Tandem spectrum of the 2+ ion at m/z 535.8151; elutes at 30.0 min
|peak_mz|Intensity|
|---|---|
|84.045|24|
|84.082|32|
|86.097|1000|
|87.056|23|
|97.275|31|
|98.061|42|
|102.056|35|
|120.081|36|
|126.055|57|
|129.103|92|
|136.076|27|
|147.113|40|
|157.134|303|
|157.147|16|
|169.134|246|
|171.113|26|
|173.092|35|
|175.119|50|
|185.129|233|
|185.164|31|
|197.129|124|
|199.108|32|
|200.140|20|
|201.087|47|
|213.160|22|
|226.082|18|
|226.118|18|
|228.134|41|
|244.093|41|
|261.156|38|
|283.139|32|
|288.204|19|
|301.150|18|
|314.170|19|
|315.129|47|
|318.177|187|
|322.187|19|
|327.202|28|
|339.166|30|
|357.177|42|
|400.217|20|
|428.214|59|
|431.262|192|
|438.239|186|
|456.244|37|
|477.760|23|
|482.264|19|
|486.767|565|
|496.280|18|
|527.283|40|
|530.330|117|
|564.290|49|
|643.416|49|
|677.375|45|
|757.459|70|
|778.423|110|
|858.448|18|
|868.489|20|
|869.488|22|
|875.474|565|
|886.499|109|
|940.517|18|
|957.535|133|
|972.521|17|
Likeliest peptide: IAENLVIGNK [near certain]
Mods: none
Elemental formula: C47H83N13O15
Precursor error: +2.3 ppm
Neutral mass: 1069.616 Da
Peak identities: 86.097 imm(L/I); 157.134 a2+; 185.129 b2+; 431.262 y4+; 318.177 y3+; 957.535 y9+; 530.330 y5+; 886.499 y8+; 129.103 y1-H2O+; 757.459 y7+; 428.214 b4+; 643.416 y6+; 201.087 AE internal; 315.129 AEN internal; 357.177 ENL internal; 228.134 NL internal; 244.093 EN internal; 147.113 y1+; 261.156 y2+; 456.244 ENLV internal; 173.092 AE-CO internal; 102.056 imm(E); 84.082 imm(K-NH3); 185.164 LV-CO internal; 339.166 ENL-H2O internal; 327.202 NLV internal; 171.113 IG internal; 84.045 imm(E-H2O); 87.056 imm(N); 213.160 LV internal; 869.488 y8-H2O+ 13C; 200.140 NL-CO internal; 400.217 a4+; 868.489 y8-H2O+; 314.170 b3+; 940.517 y9-NH3+; 226.082 EN-H2O internal; 301.150 y3-NH3+

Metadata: The proteins underwent trypsin digestion. Frag. method: HCD.